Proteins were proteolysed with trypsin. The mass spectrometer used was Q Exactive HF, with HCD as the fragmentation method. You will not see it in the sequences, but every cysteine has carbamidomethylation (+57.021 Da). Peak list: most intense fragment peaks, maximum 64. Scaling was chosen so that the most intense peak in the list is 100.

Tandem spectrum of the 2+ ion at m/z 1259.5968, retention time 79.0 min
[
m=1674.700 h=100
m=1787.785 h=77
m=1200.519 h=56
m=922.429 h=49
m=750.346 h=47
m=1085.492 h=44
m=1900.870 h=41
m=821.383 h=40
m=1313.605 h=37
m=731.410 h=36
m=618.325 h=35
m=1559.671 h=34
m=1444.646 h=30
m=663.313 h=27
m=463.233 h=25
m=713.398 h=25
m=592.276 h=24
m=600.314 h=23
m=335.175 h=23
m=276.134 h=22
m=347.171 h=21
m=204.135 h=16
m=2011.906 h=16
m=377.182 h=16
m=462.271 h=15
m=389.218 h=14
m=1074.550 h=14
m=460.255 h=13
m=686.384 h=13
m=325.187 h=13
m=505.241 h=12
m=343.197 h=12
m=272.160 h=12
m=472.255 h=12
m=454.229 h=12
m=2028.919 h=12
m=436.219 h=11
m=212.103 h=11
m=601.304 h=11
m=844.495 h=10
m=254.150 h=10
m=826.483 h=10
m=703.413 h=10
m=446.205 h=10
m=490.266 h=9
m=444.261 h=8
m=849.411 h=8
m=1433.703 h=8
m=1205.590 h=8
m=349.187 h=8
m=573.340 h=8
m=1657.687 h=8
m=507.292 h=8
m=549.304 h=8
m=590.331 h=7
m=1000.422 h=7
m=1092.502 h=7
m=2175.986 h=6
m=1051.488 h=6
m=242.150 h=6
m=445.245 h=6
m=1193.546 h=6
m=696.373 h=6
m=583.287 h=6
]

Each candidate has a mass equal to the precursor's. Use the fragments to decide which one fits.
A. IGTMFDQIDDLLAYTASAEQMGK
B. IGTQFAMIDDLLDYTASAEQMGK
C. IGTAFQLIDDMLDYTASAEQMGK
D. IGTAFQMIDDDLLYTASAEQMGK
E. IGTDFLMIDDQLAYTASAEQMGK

IGTAFQLIDDMLDYTASAEQMGK, labeled C.

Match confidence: 99%
Assigned peaks:
y15	1674.700
y16	1787.785
y11	1200.519
y9	922.429
y7	750.346
y10	1085.492
y17	1900.870
y8	821.383
y12	1313.605
b7	731.410
b6	618.325
y14	1559.671
y13	1444.646
y6	663.313
y4	463.233
b7-H2O	713.398
y5	592.276
b6-H2O	600.314
y3	335.175
int FQ	276.134
int AFQ	347.171
y2	204.135
y18-NH3	2011.906
int GTAF	377.182
a5	462.271
int FQL	389.218
b10	1074.550
int AFQL	460.255
b4-H2O	325.187
b4	343.197
b3	272.160
b5-H2O	472.255
y18	2028.919
b6-NH3	601.304
b8	844.495
b3-H2O	254.150
b8-H2O	826.483
a7	703.413
y4-NH3	446.205
b5	490.266
b13	1433.703
b11	1205.590
y15-NH3	1657.687
a6	590.331
y19	2175.986
int QL	242.150